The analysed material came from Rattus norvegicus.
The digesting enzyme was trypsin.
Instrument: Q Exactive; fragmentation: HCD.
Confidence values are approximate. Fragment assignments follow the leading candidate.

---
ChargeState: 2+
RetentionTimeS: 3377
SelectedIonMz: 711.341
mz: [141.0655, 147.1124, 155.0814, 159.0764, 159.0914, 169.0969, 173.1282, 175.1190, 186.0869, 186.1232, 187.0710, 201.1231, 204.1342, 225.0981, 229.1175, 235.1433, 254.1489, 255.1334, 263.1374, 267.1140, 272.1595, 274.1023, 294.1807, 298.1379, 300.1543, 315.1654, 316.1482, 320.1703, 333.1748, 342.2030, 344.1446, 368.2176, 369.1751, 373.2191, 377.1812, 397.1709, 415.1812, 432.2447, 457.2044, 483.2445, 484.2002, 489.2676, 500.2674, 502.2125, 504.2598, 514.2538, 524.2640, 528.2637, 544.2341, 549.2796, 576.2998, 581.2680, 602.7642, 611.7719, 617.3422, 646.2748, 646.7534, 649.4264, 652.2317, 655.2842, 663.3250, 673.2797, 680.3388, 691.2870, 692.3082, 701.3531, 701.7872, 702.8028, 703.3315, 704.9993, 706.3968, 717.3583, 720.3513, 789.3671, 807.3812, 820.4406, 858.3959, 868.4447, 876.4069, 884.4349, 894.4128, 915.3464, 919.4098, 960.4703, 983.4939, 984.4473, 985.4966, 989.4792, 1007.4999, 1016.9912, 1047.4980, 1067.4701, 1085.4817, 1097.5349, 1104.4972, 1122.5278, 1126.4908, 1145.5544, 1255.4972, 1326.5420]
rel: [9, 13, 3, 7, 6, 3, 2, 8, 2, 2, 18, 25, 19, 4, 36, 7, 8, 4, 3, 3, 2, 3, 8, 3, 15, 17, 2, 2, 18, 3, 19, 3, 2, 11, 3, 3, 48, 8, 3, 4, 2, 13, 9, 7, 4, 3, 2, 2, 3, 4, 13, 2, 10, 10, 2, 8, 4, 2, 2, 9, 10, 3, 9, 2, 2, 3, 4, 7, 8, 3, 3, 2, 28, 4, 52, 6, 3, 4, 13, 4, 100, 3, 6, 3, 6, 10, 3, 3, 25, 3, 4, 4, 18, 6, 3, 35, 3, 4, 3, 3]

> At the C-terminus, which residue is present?
Lysine [K].

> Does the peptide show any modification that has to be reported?
No, none to report.

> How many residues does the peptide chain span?
Number of residues: 15.

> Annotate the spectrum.
147.1124  y_1 +K
204.1342  y_2 +G
333.1748  y_3 +E
432.2447  y_4 +V
489.2676  y_5 +G
576.2998  y_6 +S
663.3250  y_7 +S
720.3513  y_8 +G
807.3812  y_9 +S
894.4128  y_10 +S
1007.4999  y_11 +L
504.2598  y_11++
1122.5278  y_12 +D
187.0710  b_2 +AD
300.1543  b_3 +I
415.1812  b_4 +D
528.2637  b_5 +L
186.1232  y_2-H2O
315.1654  y_3-H2O
316.1482  y_3-NH3
703.3315  y_8-NH3
789.3671  y_9-H2O
876.4069  y_10-H2O
989.4792  y_11-H2O
397.1709  b_4-H2O
159.0764  a_2
272.1595  a_3
500.2674  a_5
173.1282  int. LS-CO
201.1231  int. LS
229.1175  int. DI
342.2030  int. IDL
344.1446  int. DID

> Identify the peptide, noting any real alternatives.
ADIDLSSGSSGVEGK
Confidence in the match: 99%

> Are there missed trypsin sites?
No missed sites.

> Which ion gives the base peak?
m/z 894.4128 is labelled y_10, which refers to the last 10 residues (SSGSSGVEGK), charge 1+.

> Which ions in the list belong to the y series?
y1, y2, y3, y4, y5, y6, y7, y8, y9, y10, y11 and y12.